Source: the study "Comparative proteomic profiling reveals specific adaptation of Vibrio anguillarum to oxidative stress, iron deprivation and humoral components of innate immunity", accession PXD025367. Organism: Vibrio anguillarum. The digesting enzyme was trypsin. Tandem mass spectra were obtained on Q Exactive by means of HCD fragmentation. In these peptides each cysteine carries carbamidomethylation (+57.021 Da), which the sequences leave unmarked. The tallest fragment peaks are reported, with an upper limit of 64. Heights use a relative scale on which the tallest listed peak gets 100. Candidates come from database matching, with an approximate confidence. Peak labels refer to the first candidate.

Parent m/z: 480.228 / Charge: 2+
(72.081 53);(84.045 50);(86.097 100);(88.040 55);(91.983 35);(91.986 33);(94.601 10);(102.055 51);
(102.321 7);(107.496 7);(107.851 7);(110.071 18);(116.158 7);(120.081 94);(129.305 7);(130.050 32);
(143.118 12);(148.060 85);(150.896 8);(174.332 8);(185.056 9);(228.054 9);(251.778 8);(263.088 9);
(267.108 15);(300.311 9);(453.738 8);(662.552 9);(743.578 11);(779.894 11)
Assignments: immonium L/I = 86.097 | immonium F = 120.081 | y1 = 148.060 | immonium D = 88.040 | a1 = 102.055 | immonium E-H2O = 84.045 | y1-H2O = 130.050 | immonium H = 110.071 | b2 = 267.108 | y2 = 263.088
Rank 1: EHLGLFDE [fairly confident, 85%]; anything else [doubtful, 15%]
Modifications: none
Calculated monoisotopic mass: 958.4396 Da
Bond coverage: 3 of 7
Neutral mass: 958.441 Da
Residues the ladder does not order: E1-H2, L3-F6